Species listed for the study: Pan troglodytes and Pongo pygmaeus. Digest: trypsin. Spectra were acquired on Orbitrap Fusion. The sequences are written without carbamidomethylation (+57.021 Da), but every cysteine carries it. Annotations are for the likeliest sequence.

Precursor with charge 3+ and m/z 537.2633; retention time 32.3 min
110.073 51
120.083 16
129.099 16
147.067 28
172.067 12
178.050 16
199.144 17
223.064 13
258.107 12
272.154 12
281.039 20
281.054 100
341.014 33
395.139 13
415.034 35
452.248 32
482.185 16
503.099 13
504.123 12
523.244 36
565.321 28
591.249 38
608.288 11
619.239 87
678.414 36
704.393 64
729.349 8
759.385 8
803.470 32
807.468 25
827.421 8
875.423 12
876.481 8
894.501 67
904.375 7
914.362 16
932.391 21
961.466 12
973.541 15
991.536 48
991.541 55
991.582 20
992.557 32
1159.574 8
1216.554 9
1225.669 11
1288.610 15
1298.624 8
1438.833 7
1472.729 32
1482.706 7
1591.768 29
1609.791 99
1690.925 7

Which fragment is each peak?
452.248 is y4, 678.414 is y6, 807.468 is y7, 894.501 is y8, 991.541 is y9, 1225.669 is y11, 1472.729 is y13, 482.185 is b4, 619.239 is b5, 608.288 is b11++, 876.481 is y8-H2O, 973.541 is y9-H2O, 914.362 is b8-H2O, 1298.624 is b12-H2O, 591.249 is a5, 1609.791 is precursor, 110.073 is imm H, 120.083 is imm F

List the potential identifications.
HSCPHPSEILGTFK - secure